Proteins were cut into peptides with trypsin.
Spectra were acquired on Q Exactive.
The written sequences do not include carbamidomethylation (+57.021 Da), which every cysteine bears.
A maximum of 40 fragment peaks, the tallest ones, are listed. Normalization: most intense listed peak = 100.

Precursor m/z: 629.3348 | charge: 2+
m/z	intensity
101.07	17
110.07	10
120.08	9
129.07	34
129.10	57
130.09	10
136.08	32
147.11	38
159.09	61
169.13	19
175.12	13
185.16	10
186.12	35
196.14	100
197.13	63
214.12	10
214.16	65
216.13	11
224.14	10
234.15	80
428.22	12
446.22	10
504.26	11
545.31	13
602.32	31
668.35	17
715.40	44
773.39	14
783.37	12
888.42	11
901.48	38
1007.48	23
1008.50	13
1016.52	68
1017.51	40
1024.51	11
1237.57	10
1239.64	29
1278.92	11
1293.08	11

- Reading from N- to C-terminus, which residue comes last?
  Lysine (K).

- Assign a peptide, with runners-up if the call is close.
  #1 QIDWLRPDSK (confidence 99%)

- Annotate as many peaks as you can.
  [(234.15, "y2"), (1016.52, "y8"), (214.16, "a2"), (159.09, "immonium W"), (129.10, "y1-H2O"), (715.40, "y6"), (901.48, "y7"), (147.11, "y1"), (602.32, "y5"), (1007.48, "b8-NH3"), (101.07, "a1"), (428.22, "y4-H2O"), (1024.51, "b8"), (216.13, "y2-H2O"), (224.14, "b2-H2O"), (446.22, "y4"), (130.09, "y1-NH3")]